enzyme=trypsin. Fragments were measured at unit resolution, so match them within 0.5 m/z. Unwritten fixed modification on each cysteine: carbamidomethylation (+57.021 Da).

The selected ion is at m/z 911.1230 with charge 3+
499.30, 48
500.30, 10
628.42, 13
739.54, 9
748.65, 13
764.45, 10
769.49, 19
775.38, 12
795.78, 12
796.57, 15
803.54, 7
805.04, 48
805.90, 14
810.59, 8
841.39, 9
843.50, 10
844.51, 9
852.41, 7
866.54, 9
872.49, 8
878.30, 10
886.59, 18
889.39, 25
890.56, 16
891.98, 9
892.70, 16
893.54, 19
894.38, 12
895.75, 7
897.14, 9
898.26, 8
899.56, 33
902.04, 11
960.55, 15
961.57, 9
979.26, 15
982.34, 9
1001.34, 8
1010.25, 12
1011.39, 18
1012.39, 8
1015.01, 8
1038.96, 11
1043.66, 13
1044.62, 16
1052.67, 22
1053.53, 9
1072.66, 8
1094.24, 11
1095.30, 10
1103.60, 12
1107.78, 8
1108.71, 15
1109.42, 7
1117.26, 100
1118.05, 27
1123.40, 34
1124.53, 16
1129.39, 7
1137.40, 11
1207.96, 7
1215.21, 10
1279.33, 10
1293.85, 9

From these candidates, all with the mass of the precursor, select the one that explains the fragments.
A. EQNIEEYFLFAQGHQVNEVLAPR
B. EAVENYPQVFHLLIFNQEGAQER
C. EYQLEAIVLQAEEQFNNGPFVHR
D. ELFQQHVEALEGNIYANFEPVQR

Pick D, ELFQQHVEALEGNIYANFEPVQR. Matched fragment ions of the b and y series: 4 for A, 3 for B, 3 for C and 17 for D.

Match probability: 99%
Peak assignments:
499.30  y4
628.42  y5
775.38  y6
889.39  y7
960.55  y8
1123.40  y9
1107.78  y19²⁺
1011.39  b8
748.65  b13²⁺
805.04  b14²⁺
886.59  b15²⁺
979.26  b17²⁺
1052.67  b18²⁺
1117.26  b19²⁺
1215.21  b21²⁺
1279.33  b22²⁺
1043.66  y18²⁺ or b18-H2O²⁺
500.30  y4 13C
890.56  y7 13C
961.57  y8 13C
1012.39  b8 13C
1124.53  y9 13C